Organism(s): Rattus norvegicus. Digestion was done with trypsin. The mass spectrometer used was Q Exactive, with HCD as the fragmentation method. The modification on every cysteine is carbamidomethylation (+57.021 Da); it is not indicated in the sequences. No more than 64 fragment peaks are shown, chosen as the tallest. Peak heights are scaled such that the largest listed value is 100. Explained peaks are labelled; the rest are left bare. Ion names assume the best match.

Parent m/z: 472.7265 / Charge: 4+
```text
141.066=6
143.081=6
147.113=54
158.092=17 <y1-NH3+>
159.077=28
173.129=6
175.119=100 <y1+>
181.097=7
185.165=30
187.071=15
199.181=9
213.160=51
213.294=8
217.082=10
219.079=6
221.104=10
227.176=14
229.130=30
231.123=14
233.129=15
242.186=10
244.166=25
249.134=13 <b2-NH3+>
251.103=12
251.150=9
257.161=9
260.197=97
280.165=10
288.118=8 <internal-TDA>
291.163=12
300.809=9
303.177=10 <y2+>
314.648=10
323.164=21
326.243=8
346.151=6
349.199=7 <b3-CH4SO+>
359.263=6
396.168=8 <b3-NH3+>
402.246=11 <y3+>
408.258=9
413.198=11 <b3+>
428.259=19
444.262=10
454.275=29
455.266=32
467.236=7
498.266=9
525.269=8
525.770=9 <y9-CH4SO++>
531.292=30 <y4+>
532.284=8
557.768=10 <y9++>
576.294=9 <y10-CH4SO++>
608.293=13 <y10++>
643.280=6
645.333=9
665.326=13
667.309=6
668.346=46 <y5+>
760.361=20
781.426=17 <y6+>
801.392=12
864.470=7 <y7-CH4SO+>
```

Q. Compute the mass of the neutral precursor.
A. A neutral mass of 1886.877 Da follows from (m/z − 1.00728) × 4.

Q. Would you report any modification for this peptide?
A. Yes, the peptide carries oxidation on M3 and oxidation on M9.

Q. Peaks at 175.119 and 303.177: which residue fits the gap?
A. Measured gap 128.058 versus residue mass 128.059: a match to glutamine (Q).

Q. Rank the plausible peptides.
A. KHM[Oxidation]PYTDAM[Oxidation]IHEVQR, probability 99%

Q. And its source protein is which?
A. Cytochrome P450 2C7 (Cyp2c7, P05179), residues 343 to 357 (not unique: other genes encoding it, 5).

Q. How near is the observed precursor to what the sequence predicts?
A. Calculation gives m/z 472.7265, hence an error of +0.1 ppm.

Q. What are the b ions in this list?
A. b3.

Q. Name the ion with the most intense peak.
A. m/z 175.119, ion y1+, the last residue (R), charge 1+.